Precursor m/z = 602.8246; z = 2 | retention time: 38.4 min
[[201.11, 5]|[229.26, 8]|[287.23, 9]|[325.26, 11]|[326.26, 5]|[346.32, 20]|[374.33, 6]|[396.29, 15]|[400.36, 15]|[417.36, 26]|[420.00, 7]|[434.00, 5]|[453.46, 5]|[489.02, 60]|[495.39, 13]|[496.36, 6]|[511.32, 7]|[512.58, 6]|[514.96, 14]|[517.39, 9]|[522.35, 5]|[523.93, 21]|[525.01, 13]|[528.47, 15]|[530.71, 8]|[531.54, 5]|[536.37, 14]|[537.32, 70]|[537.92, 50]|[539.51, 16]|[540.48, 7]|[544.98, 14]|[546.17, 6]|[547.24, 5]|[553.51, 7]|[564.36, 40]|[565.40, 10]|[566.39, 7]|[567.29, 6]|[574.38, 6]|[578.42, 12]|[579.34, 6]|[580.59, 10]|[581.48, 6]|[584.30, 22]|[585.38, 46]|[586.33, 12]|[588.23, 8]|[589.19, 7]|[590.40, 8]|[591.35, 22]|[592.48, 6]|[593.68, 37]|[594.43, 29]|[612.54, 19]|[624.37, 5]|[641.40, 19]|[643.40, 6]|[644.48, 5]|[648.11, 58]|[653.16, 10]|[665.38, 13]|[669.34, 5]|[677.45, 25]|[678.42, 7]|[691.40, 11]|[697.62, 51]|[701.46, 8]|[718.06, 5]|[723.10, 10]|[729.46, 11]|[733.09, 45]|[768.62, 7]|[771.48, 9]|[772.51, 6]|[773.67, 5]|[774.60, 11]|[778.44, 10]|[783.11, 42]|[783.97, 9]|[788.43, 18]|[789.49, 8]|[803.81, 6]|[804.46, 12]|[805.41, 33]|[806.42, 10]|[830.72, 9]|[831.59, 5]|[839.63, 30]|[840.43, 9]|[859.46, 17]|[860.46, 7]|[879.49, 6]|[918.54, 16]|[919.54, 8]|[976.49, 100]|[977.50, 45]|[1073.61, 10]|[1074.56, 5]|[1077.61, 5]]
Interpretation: SAQIQLFAGNR
Match confidence: 0.99
Modifications: none | Elemental formula: C52H85N17O16 | Explained intensity: 25% | Bond coverage: 7 of 10 | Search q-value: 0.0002 | Protein: Intraflagellar transport protein 80 (CHLRE_03g204150v5, A5Z0S9) | Location: 555-565 | Protein's organism: Chlamydomonas reinhardtii | Neutral mass: 1203.635 Da
Peak annotations: 287.23 = b(3), 346.32 = y(3), 400.36 = b(4), 417.36 = y(4), 511.32 = b(5)-NH3, 523.93 = y(9)++, 528.47 = b(5), 564.36 = y(5), 565.40 = y(5) isotope, 593.68 = precursor-H2O++, 624.37 = b(6)-NH3, 641.40 = b(6), 677.45 = y(6), 678.42 = y(6) isotope, 771.48 = b(7)-NH3, 772.51 = b(7)-NH3 isotope, 788.43 = b(7), 789.49 = b(7) isotope, 805.41 = y(7), 806.42 = y(7) isotope, 859.46 = b(8), 860.46 = b(8) isotope, 918.54 = y(8), 919.54 = y(8) isotope

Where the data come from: Sample from Chlamydomonas reinhardtii. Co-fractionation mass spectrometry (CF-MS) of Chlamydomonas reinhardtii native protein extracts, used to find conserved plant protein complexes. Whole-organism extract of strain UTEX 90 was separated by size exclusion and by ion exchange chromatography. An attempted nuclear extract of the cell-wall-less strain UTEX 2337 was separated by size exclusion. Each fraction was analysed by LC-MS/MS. Conditions of this sample: run type: fraction series; material: whole cells; fraction: 50. The digest was prepared with trypsin. Note that fragmentation was by CID. Fragment masses are of low resolution, good to about 0.5 m/z.